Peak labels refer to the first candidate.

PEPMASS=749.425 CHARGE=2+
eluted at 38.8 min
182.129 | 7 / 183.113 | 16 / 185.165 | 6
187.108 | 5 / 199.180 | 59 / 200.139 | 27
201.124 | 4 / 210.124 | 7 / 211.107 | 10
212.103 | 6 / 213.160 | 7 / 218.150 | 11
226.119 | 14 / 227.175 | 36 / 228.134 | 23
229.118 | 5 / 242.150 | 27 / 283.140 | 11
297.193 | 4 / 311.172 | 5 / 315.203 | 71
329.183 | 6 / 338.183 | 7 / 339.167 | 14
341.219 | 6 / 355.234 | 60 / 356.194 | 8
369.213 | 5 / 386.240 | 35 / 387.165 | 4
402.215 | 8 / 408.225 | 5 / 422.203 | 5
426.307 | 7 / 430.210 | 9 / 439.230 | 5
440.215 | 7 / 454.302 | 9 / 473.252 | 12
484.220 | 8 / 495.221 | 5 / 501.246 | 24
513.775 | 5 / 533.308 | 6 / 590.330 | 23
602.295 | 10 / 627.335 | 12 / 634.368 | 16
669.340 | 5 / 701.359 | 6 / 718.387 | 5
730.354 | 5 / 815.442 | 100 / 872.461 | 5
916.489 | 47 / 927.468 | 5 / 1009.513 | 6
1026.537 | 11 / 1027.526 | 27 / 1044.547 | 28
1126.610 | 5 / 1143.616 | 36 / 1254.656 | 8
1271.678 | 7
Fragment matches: 199.180 a2; 200.139 y2-H2O; 201.124 y2-NH3; 218.150 y2; 226.119 PQ internal; 227.175 b2; 228.134 QV internal; 242.150 LQ internal; 283.140 PQG internal; 297.193 y3-H2O; 311.172 VQT-H2O internal; 315.203 y3; 329.183 VQT internal; 341.219 LQV internal; 355.234 b3; 356.194 QVQ internal; 369.213 y4-NH3; 386.240 y4; 408.225 y8 2+; 426.307 a4; 430.210 PQGF internal; 454.302 b4; 501.246 PQGFA internal; 513.775 y10-H2O 2+; 533.308 y5; 590.330 y6; 627.335 y12-H2O 2+; 701.359 y7-NH3; 718.387 y7; 815.442 y8; 916.489 y9; 1026.537 y10-H2O; 1027.526 y10-NH3; 1044.547 y10; 1143.616 y11; 1254.656 y12-NH3; 1271.678 y12
Peptide call: LLQVQTPQGFAPAK
Confidence: 0.99
Modified residues: none
Calculated mass: 1496.8351 Da
Share of listed intensity explained: 80%
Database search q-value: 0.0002
Taxon: Chlorobaculum tepidum
Precursor neutral mass: 1496.835 Da
Residues the ladder does not order: A13-K14

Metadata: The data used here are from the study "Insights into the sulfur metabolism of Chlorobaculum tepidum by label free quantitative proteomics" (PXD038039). In terms of species, the sample is from Chlorobaculum tepidum TLS. Recorded for this sample: material: extracellular sulfur globules; time: 40 hours post incubation. Protease for the digest: trypsin. The fragments were produced by HCD.